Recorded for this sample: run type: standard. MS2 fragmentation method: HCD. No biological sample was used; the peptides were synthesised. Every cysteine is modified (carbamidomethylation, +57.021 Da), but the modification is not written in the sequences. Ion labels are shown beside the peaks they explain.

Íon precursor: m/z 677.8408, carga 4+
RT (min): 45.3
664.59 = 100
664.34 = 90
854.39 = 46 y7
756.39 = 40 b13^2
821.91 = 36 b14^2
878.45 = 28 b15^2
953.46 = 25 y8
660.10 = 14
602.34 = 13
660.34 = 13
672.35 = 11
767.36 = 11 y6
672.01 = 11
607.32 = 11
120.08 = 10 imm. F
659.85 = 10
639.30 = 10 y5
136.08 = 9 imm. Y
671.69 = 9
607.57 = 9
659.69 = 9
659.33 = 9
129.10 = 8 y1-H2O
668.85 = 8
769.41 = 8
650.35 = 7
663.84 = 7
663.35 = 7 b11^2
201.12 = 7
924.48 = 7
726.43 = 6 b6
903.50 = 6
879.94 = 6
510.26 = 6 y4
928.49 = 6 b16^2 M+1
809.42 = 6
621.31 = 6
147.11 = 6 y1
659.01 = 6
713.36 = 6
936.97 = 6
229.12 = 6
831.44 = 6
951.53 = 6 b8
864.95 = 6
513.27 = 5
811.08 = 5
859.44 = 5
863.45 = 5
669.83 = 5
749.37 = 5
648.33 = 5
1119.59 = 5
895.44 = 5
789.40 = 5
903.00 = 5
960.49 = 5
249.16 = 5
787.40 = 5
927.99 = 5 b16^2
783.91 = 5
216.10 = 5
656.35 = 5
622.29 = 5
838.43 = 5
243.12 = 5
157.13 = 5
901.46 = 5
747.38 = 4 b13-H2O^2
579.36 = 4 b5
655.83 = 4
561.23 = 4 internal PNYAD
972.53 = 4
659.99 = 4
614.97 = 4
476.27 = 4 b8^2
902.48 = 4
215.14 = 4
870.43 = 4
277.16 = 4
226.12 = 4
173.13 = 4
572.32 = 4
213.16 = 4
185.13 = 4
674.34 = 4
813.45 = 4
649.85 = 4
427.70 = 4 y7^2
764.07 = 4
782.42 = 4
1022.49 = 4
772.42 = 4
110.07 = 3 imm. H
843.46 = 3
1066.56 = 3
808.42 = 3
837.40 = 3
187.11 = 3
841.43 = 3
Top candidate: KSHLIFPQPNYADMLVSQESFEK
Probability: 99%
PTMs: none; Elemental formula: C123H186N30O37S; Monoisotopic mass: 2707.3316 Da; Precursor error: +0.9 ppm; Share of listed intensity explained: 32%; Precursor neutral mass: 2707.334 Da; Stretches of unproven order: K1-I5, P7-Q8, P9-Y11, A12-D13, S20-E22